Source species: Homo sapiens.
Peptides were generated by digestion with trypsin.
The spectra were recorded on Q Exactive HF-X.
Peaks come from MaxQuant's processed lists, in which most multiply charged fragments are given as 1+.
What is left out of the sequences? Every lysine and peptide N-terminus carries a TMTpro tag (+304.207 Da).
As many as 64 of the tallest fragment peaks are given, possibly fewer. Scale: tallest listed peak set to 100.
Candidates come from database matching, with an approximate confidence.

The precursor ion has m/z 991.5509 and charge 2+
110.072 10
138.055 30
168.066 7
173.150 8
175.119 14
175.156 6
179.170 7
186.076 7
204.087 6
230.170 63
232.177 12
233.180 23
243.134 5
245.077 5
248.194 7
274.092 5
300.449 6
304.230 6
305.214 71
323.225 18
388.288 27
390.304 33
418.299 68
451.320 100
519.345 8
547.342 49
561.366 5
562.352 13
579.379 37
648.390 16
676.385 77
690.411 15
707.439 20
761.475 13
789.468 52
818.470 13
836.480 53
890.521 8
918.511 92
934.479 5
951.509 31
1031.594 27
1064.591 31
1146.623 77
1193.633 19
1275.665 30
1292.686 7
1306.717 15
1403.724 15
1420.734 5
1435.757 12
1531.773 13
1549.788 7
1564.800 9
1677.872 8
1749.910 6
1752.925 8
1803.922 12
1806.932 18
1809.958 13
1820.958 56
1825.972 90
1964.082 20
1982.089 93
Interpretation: LEELELDEQQK
Estimated confidence: 99%
Other candidates: none
PTMs: only the fixed ones
Error: +0.4 ppm
Protein: Dual specificity mitogen-activated protein kinase kinase 2 (MAP2K2, P36507)
Organism: Homo sapiens
Neutral mass: 1981.087 Da
Stretches of unproven order: none
Explained peaks:
243.134: internal EL
245.077: internal DE
305.214: intact tag
390.304: a1
418.299: b1
451.320: y1
519.345: a2
547.342: b2
561.366: y2-H2O
562.352: y2-NH3
579.379: y2
648.390: a3
676.385: b3
690.411: y3-NH3
707.439: y3
761.475: a4
789.468: b4
818.470: y4-H2O
836.480: y4
890.521: a5
918.511: b5
934.479: y5-NH3
951.509: y5
1031.594: b6
1064.591: y6
1146.623: b7
1193.633: y7
1275.665: b8
1306.717: y8
1403.724: b9
1435.757: y9
1531.773: b10
1564.800: y10
1982.089: precursor